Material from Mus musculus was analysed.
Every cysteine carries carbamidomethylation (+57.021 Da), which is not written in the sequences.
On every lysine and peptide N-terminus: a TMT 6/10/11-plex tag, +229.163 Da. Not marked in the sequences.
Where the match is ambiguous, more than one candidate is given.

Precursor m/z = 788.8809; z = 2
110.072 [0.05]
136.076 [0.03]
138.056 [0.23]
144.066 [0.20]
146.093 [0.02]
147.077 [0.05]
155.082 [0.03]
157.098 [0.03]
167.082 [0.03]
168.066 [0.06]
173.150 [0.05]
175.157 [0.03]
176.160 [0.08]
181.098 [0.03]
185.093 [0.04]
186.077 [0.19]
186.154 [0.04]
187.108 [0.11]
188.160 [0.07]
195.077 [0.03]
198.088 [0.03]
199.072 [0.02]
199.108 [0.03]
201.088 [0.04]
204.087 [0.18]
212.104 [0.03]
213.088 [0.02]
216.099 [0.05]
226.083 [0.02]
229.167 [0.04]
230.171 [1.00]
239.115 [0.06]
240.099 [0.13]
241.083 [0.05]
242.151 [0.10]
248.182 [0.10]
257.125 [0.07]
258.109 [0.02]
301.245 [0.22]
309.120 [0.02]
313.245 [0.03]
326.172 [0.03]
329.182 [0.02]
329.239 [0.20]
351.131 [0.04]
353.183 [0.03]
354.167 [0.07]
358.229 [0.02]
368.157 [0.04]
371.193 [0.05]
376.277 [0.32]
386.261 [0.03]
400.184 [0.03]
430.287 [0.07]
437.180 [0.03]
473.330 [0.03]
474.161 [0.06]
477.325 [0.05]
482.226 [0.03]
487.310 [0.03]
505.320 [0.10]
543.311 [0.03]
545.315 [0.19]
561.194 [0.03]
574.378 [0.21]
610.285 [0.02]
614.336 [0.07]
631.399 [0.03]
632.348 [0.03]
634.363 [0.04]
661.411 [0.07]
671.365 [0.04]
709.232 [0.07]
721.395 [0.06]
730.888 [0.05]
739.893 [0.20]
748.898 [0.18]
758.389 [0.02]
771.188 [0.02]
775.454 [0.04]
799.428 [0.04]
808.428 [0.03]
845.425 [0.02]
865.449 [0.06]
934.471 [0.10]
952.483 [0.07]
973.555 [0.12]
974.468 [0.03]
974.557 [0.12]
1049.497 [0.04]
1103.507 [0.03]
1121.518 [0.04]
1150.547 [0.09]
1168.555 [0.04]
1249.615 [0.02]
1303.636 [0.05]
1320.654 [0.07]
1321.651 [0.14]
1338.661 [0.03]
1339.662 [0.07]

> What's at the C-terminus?
Lysine, K.

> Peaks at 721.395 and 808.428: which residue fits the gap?
Gap: 87.033 | Match: serine (S) | Residue mass: 87.032

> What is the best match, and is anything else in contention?
VTDS[+79.9663]GSSEEK 95%

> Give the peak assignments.
230.171 = tag ion; 301.245 = a1; 329.239 = b1; 376.277 = y1; 430.287 = b2; 487.310 = y2-H2O; 505.320 = y2; 545.315 = b3; 614.336 = b4-H3PO4; 634.363 = y3; 671.365 = b5-H3PO4; 721.395 = y4; 739.893 = parent-H3PO4²⁺; 758.389 = b6-H3PO4; 808.428 = y5; 845.425 = b7-H3PO4; 865.449 = y6; 934.471 = y7-H3PO4; 974.468 = b8-H3PO4; 1049.497 = y8-H3PO4; 1103.507 = b9-H3PO4; 1150.547 = y9-H3PO4